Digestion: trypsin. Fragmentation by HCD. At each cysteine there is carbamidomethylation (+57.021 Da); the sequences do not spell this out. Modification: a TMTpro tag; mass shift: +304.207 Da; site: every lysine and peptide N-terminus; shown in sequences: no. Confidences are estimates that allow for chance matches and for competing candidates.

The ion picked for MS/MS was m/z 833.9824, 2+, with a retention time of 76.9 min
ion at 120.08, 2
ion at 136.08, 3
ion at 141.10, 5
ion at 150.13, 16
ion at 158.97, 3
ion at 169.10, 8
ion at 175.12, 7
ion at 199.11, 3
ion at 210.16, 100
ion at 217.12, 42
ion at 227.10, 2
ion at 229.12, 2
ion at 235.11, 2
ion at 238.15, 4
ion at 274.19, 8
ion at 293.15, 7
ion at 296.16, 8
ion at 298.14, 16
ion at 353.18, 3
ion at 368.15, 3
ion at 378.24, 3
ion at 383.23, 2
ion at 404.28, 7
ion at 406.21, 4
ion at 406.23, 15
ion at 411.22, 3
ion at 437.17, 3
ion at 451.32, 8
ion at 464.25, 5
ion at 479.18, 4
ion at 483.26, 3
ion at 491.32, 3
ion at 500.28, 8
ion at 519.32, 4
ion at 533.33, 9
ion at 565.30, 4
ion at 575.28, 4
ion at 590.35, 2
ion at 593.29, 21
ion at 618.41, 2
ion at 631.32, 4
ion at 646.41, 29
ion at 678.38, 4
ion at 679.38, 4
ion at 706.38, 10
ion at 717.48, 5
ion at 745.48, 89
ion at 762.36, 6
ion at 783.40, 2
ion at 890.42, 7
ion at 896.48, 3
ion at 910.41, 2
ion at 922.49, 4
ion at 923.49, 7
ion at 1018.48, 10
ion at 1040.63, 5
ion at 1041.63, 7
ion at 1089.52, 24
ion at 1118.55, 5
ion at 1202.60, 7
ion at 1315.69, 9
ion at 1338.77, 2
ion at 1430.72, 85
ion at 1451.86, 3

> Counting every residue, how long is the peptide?
Number of residues: 13.

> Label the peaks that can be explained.
y2 +PT	217.12
y9	922.49
b1 +V	404.28
b2 +E	533.33
b3 +L	646.41
b4 +V	745.48
b7 +PPT	1040.63
y2-H2O	199.11
a3	618.41
a4	717.48
int. PPT	296.16
int. PAE	298.14
int. PAEI	411.22
int. PPTPA	464.25
int. PPTPAE	593.29

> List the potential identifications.
1. VELVPPTPAEIPT, probability 99%